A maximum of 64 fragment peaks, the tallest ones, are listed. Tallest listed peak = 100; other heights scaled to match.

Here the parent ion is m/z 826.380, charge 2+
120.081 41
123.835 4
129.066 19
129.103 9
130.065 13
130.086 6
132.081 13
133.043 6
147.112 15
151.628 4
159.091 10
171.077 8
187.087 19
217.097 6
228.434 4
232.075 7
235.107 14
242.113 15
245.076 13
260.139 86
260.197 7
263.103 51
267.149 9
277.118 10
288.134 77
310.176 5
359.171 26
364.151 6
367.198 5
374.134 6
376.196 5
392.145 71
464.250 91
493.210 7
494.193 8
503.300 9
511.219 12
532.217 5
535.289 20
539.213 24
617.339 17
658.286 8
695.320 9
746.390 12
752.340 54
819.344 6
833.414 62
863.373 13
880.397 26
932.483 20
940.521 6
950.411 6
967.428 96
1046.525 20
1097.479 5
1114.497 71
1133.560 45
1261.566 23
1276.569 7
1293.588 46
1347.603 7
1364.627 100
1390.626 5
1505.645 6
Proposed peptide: TWAC(+57.02)SNVSENGWLK
Estimated probability: 99%
Modified residues: carbamidomethylation on C4
Elemental formula: C72H106N20O23S
Calculated mass: 1650.7460 Da
Share of listed intensity explained: 42%
Cleavages seen: 11 of 13
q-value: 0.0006
Protein: Epithelial membrane protein 3 (Emp3, Q9QYW5)
Location: 51-64
Identified fragments: {"147.112": "y1+", "260.197": "y2+", "503.300": "y4+", "617.339": "y5+", "746.390": "y6+", "833.414": "y7+", "932.483": "y8+", "1046.525": "y9+", "1133.560": "y10+", "1293.588": "y11+", "1364.627": "y12+", "288.134": "b2+", "359.171": "b3+", "819.344": "b7+", "1505.645": "b13+", "129.103": "y1-H2O+", "130.086": "y1-NH3+", "1276.569": "y11-NH3+", "1347.603": "y12-NH3+", "260.139": "a2+", "232.075": "internal AC(+57.02)", "133.043": "imm(C(cam))", "159.091": "imm(W)"}

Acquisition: Species sampled: Rattus norvegicus. Conditions of this sample: material: decellularized polycaprolactone fiber reinforced biotube. The proteins underwent trypsin digestion. The spectra come from Orbitrap Fusion, and fragmentation was by HCD.